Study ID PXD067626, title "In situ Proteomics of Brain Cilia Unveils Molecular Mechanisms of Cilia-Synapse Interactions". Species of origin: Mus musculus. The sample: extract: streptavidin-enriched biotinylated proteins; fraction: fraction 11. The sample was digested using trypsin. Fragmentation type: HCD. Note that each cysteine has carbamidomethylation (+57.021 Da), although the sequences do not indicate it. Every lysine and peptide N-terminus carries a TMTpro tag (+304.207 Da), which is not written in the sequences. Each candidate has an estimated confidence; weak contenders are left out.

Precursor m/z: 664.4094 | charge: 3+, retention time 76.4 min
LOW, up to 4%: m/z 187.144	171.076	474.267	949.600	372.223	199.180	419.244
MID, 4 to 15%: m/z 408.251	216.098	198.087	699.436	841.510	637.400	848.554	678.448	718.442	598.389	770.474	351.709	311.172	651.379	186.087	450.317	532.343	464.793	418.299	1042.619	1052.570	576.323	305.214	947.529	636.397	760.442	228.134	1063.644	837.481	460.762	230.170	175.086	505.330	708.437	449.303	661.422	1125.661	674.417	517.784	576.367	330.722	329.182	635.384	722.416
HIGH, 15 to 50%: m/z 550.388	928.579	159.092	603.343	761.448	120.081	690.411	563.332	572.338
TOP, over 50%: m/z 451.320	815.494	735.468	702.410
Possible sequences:
1) PSNVLINTLGQVK - confident
PTMs: only the fixed ones
Theoretical neutral mass: 1990.2072 Da
Mass error: -0.4 ppm
Intensity explained: 59%
Backbone bonds with an ion: 10 of 12
Residues whose order the peaks leave open: P1-N3
Peak labels: y1+ (451.320) | y2+ (550.388) | y3+ (678.448) | y4+ (735.468) | y5+ (848.554) | y6+ (949.600) | y7+ (1063.644) | b3+ (603.343) | b4+ (702.410) | b5+ (815.494) | b6+ (928.579) | b7+ (1042.619) | y3-NH3+ (661.422) | y4-NH3+ (718.442) | b8-H2O+ (1125.661) | a4+ (674.417) | int. GQ (186.087) | int. NT-H2O (198.087) | int. NT (216.098) | int. IN (228.134) | int. INT-H2O (311.172) | int. INT (329.182) | cleaved tag (305.214)